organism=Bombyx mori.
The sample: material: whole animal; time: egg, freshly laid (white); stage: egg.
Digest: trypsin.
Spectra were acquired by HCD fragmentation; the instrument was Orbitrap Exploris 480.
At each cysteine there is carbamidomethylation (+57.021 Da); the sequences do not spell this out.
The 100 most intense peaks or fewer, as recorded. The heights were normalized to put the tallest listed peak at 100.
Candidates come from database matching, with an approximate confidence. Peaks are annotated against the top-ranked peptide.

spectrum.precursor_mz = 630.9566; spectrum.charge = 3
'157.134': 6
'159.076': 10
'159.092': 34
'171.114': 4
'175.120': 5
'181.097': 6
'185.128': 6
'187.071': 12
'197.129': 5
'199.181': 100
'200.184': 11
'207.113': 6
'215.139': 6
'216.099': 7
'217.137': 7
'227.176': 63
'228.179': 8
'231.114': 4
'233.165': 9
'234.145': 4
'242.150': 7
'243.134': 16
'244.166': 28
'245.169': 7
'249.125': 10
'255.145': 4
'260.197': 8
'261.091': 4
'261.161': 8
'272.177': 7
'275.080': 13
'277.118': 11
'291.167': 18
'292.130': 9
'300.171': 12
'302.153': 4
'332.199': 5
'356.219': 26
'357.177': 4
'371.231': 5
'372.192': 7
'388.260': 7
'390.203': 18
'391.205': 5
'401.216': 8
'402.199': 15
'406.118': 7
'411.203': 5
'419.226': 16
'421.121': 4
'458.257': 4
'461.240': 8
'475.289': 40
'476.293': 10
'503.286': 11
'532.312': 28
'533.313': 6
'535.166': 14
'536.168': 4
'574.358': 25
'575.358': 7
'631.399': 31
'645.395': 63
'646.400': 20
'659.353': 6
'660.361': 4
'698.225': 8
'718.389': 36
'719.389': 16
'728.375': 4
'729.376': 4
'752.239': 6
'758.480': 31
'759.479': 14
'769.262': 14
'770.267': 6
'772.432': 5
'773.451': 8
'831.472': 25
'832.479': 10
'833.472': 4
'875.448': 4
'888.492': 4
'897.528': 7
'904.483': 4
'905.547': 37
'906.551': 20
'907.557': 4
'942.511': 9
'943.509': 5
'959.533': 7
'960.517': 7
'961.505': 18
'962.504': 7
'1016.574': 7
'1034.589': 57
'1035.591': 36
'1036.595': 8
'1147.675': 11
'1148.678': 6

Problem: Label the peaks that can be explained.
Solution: y2 +SK 234.145, y3 +G 291.167, y4 +Q 419.226, y5 +L 532.312, y6 +W 718.389, y7 +L 831.472, y8 +Q 959.533, b2 +NC 275.080, b3 +M 406.118, b4 +E 535.166, b5 +Y 698.225, b6 +A 769.262, y4-H2O 401.216, y4-NH3 402.199, y8-NH3 942.511, b6-NH3 752.239, int. CME 421.121, imm(W) 159.092, y5 M+1 533.313, b4 M+1 536.168, y6 M+1 719.389, b6 M+1 770.267, y7 M+1 832.479, y8-NH3 M+1 943.509

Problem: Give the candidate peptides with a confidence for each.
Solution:
#1 NCMEYAYQLWLQGSK, 99%

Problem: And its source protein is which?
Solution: Low molecular mass lipoprotein 3 (LP3, Q00802), residues 73 to 87 (not unique: other genes encoding it, 8).